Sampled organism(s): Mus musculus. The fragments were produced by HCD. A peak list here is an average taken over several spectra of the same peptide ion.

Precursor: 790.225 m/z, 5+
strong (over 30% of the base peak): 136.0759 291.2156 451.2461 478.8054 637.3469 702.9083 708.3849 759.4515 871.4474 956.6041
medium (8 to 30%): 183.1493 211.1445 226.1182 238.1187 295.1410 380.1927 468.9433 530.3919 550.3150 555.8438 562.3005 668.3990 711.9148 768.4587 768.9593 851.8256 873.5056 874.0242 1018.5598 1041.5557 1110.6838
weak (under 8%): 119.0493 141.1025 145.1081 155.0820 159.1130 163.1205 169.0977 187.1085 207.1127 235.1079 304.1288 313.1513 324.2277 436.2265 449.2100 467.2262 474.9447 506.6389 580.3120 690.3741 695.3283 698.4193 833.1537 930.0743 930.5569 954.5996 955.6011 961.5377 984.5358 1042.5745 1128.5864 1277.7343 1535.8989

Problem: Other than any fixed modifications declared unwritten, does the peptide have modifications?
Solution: Yes, the peptide carries an iTRAQ 4-plex tag on the N-terminus, an iTRAQ 4-plex tag on K1, phosphorylation on S17, carbamidomethylation on C32 and an iTRAQ 4-plex tag on K33.

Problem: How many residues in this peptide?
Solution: Residues: 33.

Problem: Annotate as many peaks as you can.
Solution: 291.22 is y1 +K[iTRAQ4plex], 451.25 is y2 +C[Carbamidomethyl], 550.32 is y3 +V, 637.35 is y4 +S, 708.38 is y5 +A, 871.45 is y6 +Y, 436.23 is y6^2+, 984.54 is y7 +L, 1041.56 is y8 +G, 1128.59 is y9 +S, 530.39 is b2 +[iTRAQ4plex]-K[iTRAQ4plex]L, 956.60 is b6, 478.81 is b6^2+, 1110.68 is b8 +PG, 555.84 is b8^2+, 668.40 is b10^2+ +PQ, 711.91 is b11^2+ +S, 1535.90 is b12 +L, 768.46 is b12^2+, 930.07 is b15^2+ +PLL, 690.37 is y5-H2O, 702.91 is b11-H2O^2+, 759.45 is b12-H2O^2+, 141.10 is int(PA-CO), 155.08 is int(PG), 159.11 is int(SV-CO), 169.10 is int(PA), 183.15 is int(LP-CO), 187.11 is int(SV), 207.11 is int(YA-CO), 211.14 is int(LP), 226.12 is int(PQ), 235.11 is int(YA), 295.14 is int(PQS-H2O), 313.15 is int(PQS), 324.23 is int(LPL), 380.19 is int(PGPQ), 467.23 is int(PGPQS), 580.31 is int(PGPQSL), 136.08 is immonium Y, 145.11 is intact tag, 768.96 is b12^2+ 13C, 1042.57 is y8 13C

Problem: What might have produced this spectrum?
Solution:
* [iTRAQ4plex]-K[iTRAQ4plex]LPLTDPGPQSLPLLLS[Phospho]PTQEGPASGLYASVC[Carbamidomethyl]K[iTRAQ4plex] (prob. 0.85)
* [iTRAQ4plex]-K[iTRAQ4plex]LPLTDPGPQSLPLLLSPT[Phospho]QEGPASGLYASVC[Carbamidomethyl]K[iTRAQ4plex] (prob. 0.10)

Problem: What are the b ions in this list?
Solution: b2, b6, b8, b10, b11, b12 and b15.

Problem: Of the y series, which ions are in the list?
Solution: y1, y2, y3, y4, y5, y6, y7, y8 and y9.

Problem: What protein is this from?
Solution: Docking protein 3 (Dok3, Q9QZK7), residues 298 to 330.